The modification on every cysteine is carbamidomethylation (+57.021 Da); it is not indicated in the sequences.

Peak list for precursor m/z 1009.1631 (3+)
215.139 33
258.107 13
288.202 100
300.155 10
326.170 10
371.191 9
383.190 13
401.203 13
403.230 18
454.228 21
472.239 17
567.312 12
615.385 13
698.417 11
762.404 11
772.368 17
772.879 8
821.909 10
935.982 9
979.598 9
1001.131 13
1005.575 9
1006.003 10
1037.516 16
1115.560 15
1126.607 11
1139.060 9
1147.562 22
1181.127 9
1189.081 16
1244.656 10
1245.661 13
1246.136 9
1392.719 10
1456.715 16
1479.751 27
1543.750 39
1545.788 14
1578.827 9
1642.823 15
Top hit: TLADALM(+15.99)GYGFNLVSGGTDNHLM(+15.99)LVDLR
Conf.: 90%
Calculated mass: 3024.4685 Da | Intensity explained: 79% | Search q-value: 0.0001
Labelled peaks: 288.202 (y2), 1543.750 (y14), 215.139 (b2), 1479.751 (y14-CH4SO), 1147.562 (y21²⁺), 454.228 (b5-H2O), 403.230 (y3), 772.368 (y14²⁺), 472.239 (b5), 1037.516 (y19²⁺), 1456.715 (y13), 1115.560 (y21-CH4SO²⁺), 1642.823 (y15), 401.203 (b4), 383.190 (b4-H2O), 258.107 (int(ADA)), 615.385 (y5), 567.312 (b6-H2O), 698.417 (y6-CH4SO), 762.404 (y6), 1126.607 (y9), 300.155 (int(LAD)), 821.909 (y15²⁺), 1392.719 (y13-CH4SO), 1139.060 (y21-NH3²⁺), 371.191 (int(LADA)), 1578.827 (y15-CH4SO)

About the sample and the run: Organism: Moorella thermoacetica ATCC 39073. Experimental condition: strain: ATCC 39073; material: spores; treatment: sporulation at 55 °C; medium: meat liver agar; extract: total spore protein extract. The peptides result from digestion with trypsin. Measured on Exactive Plus (HCD).